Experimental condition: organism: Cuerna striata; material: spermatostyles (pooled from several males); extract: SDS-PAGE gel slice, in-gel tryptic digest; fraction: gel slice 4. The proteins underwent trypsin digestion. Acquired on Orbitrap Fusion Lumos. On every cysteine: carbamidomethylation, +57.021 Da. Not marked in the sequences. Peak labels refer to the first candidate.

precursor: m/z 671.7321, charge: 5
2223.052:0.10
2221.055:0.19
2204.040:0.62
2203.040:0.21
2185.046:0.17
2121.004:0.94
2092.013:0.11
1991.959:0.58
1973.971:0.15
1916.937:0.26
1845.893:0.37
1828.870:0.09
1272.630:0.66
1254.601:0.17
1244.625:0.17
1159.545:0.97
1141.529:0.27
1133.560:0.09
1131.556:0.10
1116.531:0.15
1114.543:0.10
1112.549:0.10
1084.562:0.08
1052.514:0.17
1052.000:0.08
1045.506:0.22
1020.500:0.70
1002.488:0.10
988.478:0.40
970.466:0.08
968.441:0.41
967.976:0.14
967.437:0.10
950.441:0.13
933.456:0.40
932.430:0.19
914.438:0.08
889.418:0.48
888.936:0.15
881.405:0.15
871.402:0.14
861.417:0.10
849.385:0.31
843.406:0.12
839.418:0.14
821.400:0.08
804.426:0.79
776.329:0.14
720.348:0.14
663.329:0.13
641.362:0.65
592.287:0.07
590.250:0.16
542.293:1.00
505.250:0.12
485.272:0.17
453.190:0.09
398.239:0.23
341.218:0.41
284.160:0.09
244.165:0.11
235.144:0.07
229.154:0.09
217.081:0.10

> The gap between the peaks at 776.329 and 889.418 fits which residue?
The distance between the peaks is 113.089, which fits the residue mass of leucine or isoleucine (L/I), 113.084.

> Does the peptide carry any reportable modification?
No, none.

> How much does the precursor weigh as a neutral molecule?
Multiplying (m/z − 1.00728) by 5 gives a neutral mass of 3353.624 Da.

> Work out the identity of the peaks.
ion	m/z
y2 +PK	244.17
y3 +P	341.22
y4 +G	398.24
y5 +S	485.27
y6 +G	542.29
y7 +V	641.36
y8 +Y	804.43
y10 +SE	1020.50
b3 +EWH	453.19
b4 +H	590.25
b5 +W	776.33
b6 +L	889.42
b7 +V	988.48
b8 +G	1045.51
b9 +N	1159.55
b10 +I	1272.63
b15²⁺	888.94
b17²⁺ +SA	967.98
b18 +G	1991.96
b19 +E	2121.00
y10-H2O	1002.49
b6-H2O	871.40
b7-H2O	970.47
b9-H2O	1141.53
b16-H2O	1845.89
b17-H2O	1916.94
b18-H2O	1973.97
b19-H2O²⁺	1052.00
b20-H2O	2204.04
a6	861.42
a10	1244.63
parent⁴⁺	839.42
SE internal	217.08
PGHNV internal	505.25
PGHNVS internal	592.29

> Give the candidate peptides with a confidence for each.
EWHHWLVGNIPGHNVSAGETLSEYVGSGPPK
Estimated confidence: secure, 99%